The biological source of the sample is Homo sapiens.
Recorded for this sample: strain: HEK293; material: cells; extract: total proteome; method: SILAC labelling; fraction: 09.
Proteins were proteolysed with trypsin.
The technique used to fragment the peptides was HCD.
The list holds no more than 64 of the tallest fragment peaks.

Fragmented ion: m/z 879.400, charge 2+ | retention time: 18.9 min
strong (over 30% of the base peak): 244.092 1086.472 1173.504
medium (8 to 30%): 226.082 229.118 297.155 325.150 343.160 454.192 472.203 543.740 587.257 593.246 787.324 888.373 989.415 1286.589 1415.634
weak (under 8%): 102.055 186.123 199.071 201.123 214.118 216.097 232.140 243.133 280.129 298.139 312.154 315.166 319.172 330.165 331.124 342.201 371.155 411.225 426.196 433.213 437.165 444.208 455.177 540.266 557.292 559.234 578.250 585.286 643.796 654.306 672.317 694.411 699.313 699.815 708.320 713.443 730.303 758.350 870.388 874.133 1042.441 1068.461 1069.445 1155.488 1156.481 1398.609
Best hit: ENVELSPTTGHC(cam)NSGR (0.99)
Mods: carbamidomethylation on C12
Source protein: Neurofibromin (NF1, P21359)
Organism: Homo sapiens
Observed mass: 1756.785 Da
Ion assignments:
102.06: a1
186.12: int NV-28
201.12: int LS
214.12: int NV
216.10: a2
226.08: b2-18
229.12: int VE
232.14: y2
243.13: int EL
244.09: b2
312.15: int ELS-18
315.17: a3
319.17: y3
325.15: b3-18
330.17: int ELS
342.20: int VEL
343.16: b3
433.21: y4
444.21: a4
454.19: b4-18
455.18: b4-17
472.20: b4
543.74: y10(2+)
557.29: a5
578.25: y11-18(2+)
585.29: b5
587.26: y11(2+)
593.25: y5
643.80: y12(2+)
654.31: b6-18
672.32: b6
699.31: y13-18(2+)
708.32: y13(2+)
730.30: y6
787.32: y7
870.39: precursor-18(2+)
888.37: y8
989.42: y9
1068.46: y10-18
1069.45: y10-17
1086.47: y10
1155.49: y11-18
1156.48: y11-17
1173.50: y11
1286.59: y12
1398.61: y13-17
1415.63: y13